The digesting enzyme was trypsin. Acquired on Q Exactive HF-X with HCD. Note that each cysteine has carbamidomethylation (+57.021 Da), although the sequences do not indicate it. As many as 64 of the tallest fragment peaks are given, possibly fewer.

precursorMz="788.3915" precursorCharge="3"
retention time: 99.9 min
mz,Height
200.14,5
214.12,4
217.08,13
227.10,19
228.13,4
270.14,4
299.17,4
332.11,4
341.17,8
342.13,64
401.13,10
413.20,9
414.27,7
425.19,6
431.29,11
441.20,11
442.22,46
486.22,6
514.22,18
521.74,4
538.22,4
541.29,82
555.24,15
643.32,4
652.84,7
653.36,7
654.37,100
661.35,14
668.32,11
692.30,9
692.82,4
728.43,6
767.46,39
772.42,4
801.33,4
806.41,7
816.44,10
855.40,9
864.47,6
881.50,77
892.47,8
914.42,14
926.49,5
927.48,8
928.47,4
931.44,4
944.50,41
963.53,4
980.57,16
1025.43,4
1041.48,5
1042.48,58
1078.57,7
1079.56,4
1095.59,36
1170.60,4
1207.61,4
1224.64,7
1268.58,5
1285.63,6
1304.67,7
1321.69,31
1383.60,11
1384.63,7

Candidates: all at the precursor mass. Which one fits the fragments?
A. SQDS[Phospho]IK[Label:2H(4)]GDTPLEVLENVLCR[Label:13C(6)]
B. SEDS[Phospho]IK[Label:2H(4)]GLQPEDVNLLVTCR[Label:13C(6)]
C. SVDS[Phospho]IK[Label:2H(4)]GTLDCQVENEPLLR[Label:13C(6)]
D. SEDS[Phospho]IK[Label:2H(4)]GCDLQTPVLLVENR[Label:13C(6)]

SEDS[Phospho]IK[Label:2H(4)]GLQPEDVNLLVTCR[Label:13C(6)], listed as B.

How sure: very strong
Matched peaks:
- int(NL-CO), 200.14
- int(VN), 214.12
- b(2), 217.08
- int(PE), 227.10
- int(NL), 228.13
- int(GLQ), 299.17
- b(3), 332.11
- y(2), 341.17
- int(PED), 342.13
- b(4)-H3PO4, 401.13
- y(3)-NH3, 425.19
- int(K[Label:2H(4)]GLQ), 431.29
- int(PEDV), 441.20
- y(3), 442.22
- b(5)-H3PO4, 514.22
- b(9)(2+), 521.74
- y(4), 541.29
- int(PEDVN), 555.24
- b(12)-H3PO4(2+), 643.32
- y(11)-NH3(2+), 652.84
- y(5), 654.37
- y(11)(2+), 661.35
- int(PEDVNL), 668.32
- b(12)(2+), 692.30
- y(6), 767.46
- b(7), 801.33
- b(15)-H3PO4(2+), 806.41
- b(8)-H3PO4, 816.44
- b(15)(2+), 855.40
- y(7)-NH3, 864.47
- y(7), 881.50
- b(8), 914.42
- b(9)-H3PO4, 944.50
- y(8)-NH3, 963.53
- y(8), 980.57
- b(9), 1042.48
- y(9)-NH3, 1078.57
- y(9), 1095.59
- b(11)-H3PO4, 1170.60
- y(10)-NH3, 1207.61
- y(10), 1224.64
- b(12)-H3PO4, 1285.63
- y(11)-NH3, 1304.67
- y(11), 1321.69
- b(12), 1383.60